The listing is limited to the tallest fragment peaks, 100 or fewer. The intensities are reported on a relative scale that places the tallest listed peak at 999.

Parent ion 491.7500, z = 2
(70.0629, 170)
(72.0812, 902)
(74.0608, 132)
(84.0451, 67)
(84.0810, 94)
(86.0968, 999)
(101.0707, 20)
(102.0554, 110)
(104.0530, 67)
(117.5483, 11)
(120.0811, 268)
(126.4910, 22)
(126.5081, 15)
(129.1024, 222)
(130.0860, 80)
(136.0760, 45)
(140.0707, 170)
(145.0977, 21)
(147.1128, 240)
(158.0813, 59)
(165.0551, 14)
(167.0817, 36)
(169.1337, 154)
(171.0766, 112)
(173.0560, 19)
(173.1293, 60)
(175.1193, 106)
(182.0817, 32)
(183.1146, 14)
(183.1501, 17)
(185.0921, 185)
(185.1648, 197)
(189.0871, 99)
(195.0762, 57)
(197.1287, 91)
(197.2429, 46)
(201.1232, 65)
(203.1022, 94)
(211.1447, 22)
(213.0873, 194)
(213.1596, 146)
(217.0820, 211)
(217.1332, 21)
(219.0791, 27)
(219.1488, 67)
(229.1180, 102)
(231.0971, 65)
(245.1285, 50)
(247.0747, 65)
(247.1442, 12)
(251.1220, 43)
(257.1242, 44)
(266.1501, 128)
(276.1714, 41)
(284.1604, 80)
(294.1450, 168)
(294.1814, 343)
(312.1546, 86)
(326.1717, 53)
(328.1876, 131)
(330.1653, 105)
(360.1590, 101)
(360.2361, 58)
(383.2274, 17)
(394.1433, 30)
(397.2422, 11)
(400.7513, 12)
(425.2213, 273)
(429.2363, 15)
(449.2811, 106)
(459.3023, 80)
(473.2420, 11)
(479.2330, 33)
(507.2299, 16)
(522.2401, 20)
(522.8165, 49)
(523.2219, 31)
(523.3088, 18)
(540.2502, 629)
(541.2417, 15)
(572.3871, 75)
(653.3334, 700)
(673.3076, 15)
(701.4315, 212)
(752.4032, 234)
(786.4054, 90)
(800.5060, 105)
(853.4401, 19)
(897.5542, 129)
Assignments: imm(V) 72.0812, imm(T) 74.0608, imm(E-18) 84.0451, imm(K-17) 84.0810, imm(L/I) 86.0968, a1 102.0554, imm(M) 104.0530, imm(F) 120.0811, y1-18 129.1024, y1-17 130.0860, y1 147.1128, internal TV-28 173.1293, internal TV-18 183.1146, internal VL-28 185.1648, internal TV 201.1232, a2 203.1022, b2-18 213.0873, internal VL 213.1596, internal DM-28 219.0791, internal LD 229.1180, b2 231.0971, internal DM 247.0747, y2-18 276.1714, y2 294.1814, b3-18 312.1546, internal VLD 328.1876, b3 330.1653, internal LDM 360.1590, internal DMF 394.1433, y3 425.2213, internal TVLD 429.2363, internal LDMF 507.2299, y4-18 522.2401, y4-17 523.2219, y4 540.2502, y5 653.3334, y6 752.4032, y7 853.4401
Likeliest peptide: ETVLDMFK
Confidence: secure
Mods: none
Error: +1.4 ppm
Explained intensity: 67%
Bond coverage: 7 of 7

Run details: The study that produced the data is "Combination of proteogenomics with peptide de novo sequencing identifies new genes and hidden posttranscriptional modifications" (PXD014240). Material from Sordaria macrospora was analysed. Proteogenomics study refining the genome annotation of the model fungus Sordaria macrospora by combining database searches, six-frame translation and de novo peptide sequencing. Wild-type mycelium was grown in different media (BMM, CM, SWG) and for different times (2 to 7 days) to cover developmental and physiological states, including detection of A-to-I RNA editing events. Sample conditions: strain: R19027 (wild type); genotype: wild type; genome: PRJNA391581; material: mycelium; time: 7 days; medium: BMM liquid medium; method: trypsin digestion, pH 8. For digestion, trypsin was used.